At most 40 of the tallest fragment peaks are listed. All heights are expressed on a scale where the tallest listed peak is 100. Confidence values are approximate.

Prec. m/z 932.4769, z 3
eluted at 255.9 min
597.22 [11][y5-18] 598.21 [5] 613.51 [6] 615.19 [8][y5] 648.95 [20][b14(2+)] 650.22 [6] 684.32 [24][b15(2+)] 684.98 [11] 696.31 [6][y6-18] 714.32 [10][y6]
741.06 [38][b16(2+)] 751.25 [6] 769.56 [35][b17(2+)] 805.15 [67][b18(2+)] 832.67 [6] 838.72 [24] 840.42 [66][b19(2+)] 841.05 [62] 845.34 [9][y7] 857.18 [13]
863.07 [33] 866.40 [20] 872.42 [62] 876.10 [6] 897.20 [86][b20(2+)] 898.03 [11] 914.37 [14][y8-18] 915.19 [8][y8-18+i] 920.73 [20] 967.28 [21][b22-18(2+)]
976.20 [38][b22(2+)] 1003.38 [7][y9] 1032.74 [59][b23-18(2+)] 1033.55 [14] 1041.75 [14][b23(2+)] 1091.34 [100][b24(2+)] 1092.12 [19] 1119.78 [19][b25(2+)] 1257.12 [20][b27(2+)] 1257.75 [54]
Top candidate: (tmt)-SAAPGGGSVAAAVAALGAALASMVGQM(ox)TY - tentative
Neutral mass: 2794.409 Da

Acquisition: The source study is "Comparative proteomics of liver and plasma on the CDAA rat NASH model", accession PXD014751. Sample organism: Rattus norvegicus. Recorded for this sample: strain: Han Wistar (RjHan:WI); time: 12 weeks on diet; diet: CDAA and CSAA animals mixed in one TMT plex. The proteins had been digested by trypsin. MS2 spectra: CID, acquired on Orbitrap Fusion Lumos. The fragment scans are low resolution (about ±0.5 m/z).